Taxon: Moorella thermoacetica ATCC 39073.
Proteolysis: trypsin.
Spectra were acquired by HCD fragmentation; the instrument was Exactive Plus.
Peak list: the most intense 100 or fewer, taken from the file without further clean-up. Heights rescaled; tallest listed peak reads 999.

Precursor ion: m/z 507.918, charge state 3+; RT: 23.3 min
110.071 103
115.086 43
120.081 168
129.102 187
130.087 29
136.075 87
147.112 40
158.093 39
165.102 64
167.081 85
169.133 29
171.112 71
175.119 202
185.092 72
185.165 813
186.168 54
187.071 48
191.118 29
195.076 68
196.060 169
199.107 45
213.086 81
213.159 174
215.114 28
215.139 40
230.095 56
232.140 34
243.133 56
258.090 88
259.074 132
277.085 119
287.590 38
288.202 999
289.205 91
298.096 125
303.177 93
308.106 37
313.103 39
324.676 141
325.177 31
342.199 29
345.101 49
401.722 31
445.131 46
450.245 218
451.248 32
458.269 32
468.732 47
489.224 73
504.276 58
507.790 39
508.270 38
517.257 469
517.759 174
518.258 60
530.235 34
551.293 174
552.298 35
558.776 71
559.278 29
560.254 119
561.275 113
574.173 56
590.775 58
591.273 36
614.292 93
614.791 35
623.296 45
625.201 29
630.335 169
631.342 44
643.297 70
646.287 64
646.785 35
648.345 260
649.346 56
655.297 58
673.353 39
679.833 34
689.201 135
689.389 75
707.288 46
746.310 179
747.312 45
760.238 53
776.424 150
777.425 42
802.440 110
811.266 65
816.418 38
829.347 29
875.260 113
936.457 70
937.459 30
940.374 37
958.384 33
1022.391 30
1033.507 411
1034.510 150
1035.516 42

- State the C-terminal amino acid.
  R (arginine).

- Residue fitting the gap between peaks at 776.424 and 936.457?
  Gap of 160.033 observed, consistent with residue mass 160.031 for cysteine (C) with carbamidomethylation.

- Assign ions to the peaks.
  175.12 y1 +R, 288.20 y2 +I, 504.28 y4 +TD, 689.39 y6 +GK, 776.42 y7 +S, 936.46 y8 +C(cam), 468.73 y8²⁺, 1033.51 y9 +P, 517.26 y9²⁺, 590.78 y10²⁺ +M(ox), 655.30 y11²⁺ +E, 213.16 b2 +VI, 342.20 b3 +E, 158.09 y1-NH3, 558.78 y10-CH4SO²⁺, 623.30 y11-CH4SO²⁺, 646.29 y11-H2O²⁺, 185.17 a2, 215.14 int(IE-CO), 230.10 int(PC(cam)-CO), 243.13 int(IE), 258.09 int(PC(cam)), 259.07 int(EM(ox)-H2O), 277.09 int(EM(ox)), 530.24 int(PC(cam)SGK), 186.17 a2 iso1, 289.21 y2 iso1, 517.76 y9²⁺ iso1, 518.26 y9²⁺ iso2, 559.28 y10-CH4SO²⁺ iso1, 591.27 y10²⁺ iso1, 646.79 y11-H2O²⁺ iso1, 777.43 y7 iso1, 937.46 y8 iso1, 1034.51 y9 iso1, 1035.52 y9 iso2

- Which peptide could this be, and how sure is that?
  VIEM(ox)PC(cam)SGKTDIR
Confidence: firm
Could also be: n/a
Looks chimeric with: HC(cam)M(ox)EDADPTFAGR/3 at m/z 508.21, with 232.14 y2, 298.10 b2, 303.18 y3, 445.13 b3, 450.25 y4, 551.29 y5, 574.17 b4, 648.35 y6, 689.20 b5, 760.24 b6, 875.26 b7